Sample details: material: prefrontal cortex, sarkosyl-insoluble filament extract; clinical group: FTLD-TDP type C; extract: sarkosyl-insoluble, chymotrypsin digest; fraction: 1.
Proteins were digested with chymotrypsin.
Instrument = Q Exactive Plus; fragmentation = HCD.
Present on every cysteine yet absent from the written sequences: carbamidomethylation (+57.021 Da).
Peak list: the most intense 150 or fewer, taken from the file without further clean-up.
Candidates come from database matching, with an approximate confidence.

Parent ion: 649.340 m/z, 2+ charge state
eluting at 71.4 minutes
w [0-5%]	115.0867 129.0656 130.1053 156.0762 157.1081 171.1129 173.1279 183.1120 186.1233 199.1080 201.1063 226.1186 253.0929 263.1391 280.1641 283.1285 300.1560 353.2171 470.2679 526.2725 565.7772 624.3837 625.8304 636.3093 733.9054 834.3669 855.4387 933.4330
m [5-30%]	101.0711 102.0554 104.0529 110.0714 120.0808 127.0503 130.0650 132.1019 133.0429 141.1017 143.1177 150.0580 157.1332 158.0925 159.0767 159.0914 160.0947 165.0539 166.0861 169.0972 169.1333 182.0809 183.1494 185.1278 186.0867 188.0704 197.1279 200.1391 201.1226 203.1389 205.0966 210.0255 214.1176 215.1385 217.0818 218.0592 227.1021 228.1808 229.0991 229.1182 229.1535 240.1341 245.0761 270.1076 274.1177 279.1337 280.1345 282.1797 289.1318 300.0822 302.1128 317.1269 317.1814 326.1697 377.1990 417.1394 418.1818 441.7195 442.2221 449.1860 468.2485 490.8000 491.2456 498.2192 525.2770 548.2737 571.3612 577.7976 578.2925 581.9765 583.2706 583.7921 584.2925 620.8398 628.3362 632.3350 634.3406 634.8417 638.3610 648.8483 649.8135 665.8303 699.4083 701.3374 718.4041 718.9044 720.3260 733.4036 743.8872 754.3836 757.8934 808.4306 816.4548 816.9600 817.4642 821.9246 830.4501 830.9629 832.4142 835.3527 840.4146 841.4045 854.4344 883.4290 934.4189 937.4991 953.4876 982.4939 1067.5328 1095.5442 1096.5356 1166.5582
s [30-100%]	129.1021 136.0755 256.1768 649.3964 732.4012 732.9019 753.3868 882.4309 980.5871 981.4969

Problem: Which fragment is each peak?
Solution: y1 +L (132.1019), y2 +A (203.1389), y3 +N (317.1814), b2 +RV (256.1768), b5 +PGD (525.2770), b6 +I (638.3610), b7 +D (753.3868), b7 2+ (377.1990), b8 +E (882.4309), b8 2+ (441.7195), b9 +V (981.4969), b10 +N (1095.5442), b10 2+ (548.2737), b11 2+ +A (583.7921), y2-H2O (185.1278), y3-NH3 (300.1560), a2 (228.1808), a8 (854.4344), PGD internal (270.1076), PGDID internal (498.2192), immonium E (102.0554), b8 2+ 13C (442.2221), b11 2+ 13C (584.2925), b7 13C (754.3836), a8 13C (855.4387), b8 13C (883.4290), b9 13C (982.4939)

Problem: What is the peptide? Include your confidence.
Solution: RVPGDIDEVNAL
Assignment confidence: 99%

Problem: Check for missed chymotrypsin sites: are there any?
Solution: None.

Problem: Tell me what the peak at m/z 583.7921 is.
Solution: At m/z 583.7921: b11 2+, corresponding to the first 11 residues (RVPGDIDEVNA), charge 2+.